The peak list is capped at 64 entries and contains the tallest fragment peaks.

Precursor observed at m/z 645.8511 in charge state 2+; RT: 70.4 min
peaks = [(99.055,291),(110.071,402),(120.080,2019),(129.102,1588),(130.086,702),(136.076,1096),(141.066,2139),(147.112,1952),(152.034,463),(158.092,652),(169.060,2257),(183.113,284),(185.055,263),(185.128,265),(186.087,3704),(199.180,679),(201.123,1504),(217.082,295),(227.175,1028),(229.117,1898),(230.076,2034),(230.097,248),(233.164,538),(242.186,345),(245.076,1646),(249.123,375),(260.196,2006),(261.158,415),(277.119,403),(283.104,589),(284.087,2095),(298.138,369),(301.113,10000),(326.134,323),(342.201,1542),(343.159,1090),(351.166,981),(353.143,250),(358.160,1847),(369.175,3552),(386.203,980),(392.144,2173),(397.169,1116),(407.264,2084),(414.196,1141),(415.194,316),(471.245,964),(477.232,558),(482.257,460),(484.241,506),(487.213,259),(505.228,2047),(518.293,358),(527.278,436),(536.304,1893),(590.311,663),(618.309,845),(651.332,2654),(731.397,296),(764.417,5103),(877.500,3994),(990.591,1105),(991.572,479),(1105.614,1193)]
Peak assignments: 147.112 y1, 260.196 y2, 407.264 y3, 536.304 y4, 651.332 y5, 764.417 y6, 877.500 y7, 990.591 y8, 1105.614 y9, 186.087 b2, 301.113 b3, 414.196 b4, 527.278 b5, 129.102 y1-H2O, 130.086 y1-NH3, 242.186 y2-H2O, 518.293 y4-H2O, 169.060 b2-NH3, 283.104 b3-H2O, 284.087 b3-NH3, 397.169 b4-NH3, 158.092 a2, 386.203 a4, 199.180 int. LL-CO, 201.123 int. DL-CO, 217.082 int. DE-CO, 227.175 int. LL, 229.117 int. DL, 230.076 int. ND, 233.164 int. FL-CO, 245.076 int. DE, 249.123 int. EF-CO, 261.158 int. FL, 277.119 int. EF, 342.201 int. DLL, 343.159 int. NDL, 358.160 int. IDE, 392.144 int. DEF, 471.245 int. LIDE, 505.228 int. IDEF, 120.080 immonium F
Interpretation: ANDLLIDEFLK [99%]
Calculated monoisotopic mass: 1289.6867 Da | Error: +0.7 ppm | Cleavages seen: 9 of 10 | From protein: mitogen-activated protein kinase kinase kinase (MAP3K5, A0A8C0M897) | Residues: 921-931 | Protein's organism: Canis lupus | Neutral mass: 1289.688 Da | Peptide ends: one end was not made by the enzyme | Residues whose order the peaks leave open: A1-N2

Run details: The sample material stems from Canis lupus familiaris. MDCK cells with Tet-induced Scrib shRNA, biotin-switch assay, S-nitrosylated cysteines labelled with iodoTMT, anti-FLAG immunoprecipitation of ASK1, tryptic digestion, LC-MS/MS on Q Exactive. Protease: trypsin. What were the spectra measured on? Q Exactive.